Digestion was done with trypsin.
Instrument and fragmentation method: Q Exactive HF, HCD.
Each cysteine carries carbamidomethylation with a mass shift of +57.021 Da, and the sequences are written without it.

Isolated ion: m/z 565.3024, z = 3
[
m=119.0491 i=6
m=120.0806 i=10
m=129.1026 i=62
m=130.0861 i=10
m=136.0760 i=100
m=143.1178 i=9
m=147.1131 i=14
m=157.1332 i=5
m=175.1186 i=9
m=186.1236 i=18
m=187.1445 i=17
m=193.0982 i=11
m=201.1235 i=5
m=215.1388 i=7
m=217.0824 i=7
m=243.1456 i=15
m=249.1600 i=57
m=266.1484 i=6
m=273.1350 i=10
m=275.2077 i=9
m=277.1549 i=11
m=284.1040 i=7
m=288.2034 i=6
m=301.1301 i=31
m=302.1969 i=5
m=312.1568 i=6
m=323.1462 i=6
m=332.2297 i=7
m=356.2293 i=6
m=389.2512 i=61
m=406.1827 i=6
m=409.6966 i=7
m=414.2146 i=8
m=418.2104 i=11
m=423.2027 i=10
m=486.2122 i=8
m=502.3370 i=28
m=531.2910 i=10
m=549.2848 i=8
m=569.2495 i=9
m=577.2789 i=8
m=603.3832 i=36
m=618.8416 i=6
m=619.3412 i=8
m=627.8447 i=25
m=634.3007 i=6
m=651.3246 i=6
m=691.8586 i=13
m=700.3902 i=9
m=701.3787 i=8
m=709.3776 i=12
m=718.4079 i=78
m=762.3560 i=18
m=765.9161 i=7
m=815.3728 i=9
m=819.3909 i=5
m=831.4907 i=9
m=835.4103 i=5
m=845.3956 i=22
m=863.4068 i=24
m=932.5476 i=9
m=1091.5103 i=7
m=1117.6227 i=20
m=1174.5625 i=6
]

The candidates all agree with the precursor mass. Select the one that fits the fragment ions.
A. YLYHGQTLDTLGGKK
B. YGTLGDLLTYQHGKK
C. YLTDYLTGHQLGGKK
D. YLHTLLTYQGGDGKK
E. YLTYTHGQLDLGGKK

A, that is, YLYHGQTLDTLGGKK.

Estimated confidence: 99%
Ions assigned: y1-H2O (129.1026); y1-NH3 (130.0861); imm(Y) (136.0760); y1 (147.1131); GK internal (186.1236); TL-CO internal (187.1445); TL internal (215.1388); DT internal (217.0824); GGK internal (243.1456); a2 (249.1600); YH-CO internal (273.1350); y2 (275.2077); b2 (277.1549); YH internal (301.1301); y6++ (302.1969); HGQ internal (323.1462); y3 (332.2297); LGGK internal (356.2293); y4 (389.2512); LYH internal (414.2146); b7-H2O++ (423.2027); YHGQ internal (486.2122); y5 (502.3370); a4 (549.2848); b4 (577.2789); y6 (603.3832); y12-H2O++ (618.8416); y12-H2O++ isotope (619.3412); y12++ (627.8447); b5 (634.3007); y7-H2O (700.3902); y7-NH3 (701.3787); y13++ (709.3776); y7 (718.4079); b6 (762.3560); y14++ (765.9161); y8 (831.4907); a7 (835.4103); b7-H2O (845.3956); b7 (863.4068); y9 (932.5476); b9 (1091.5103); y11 (1117.6227); b10-H2O (1174.5625)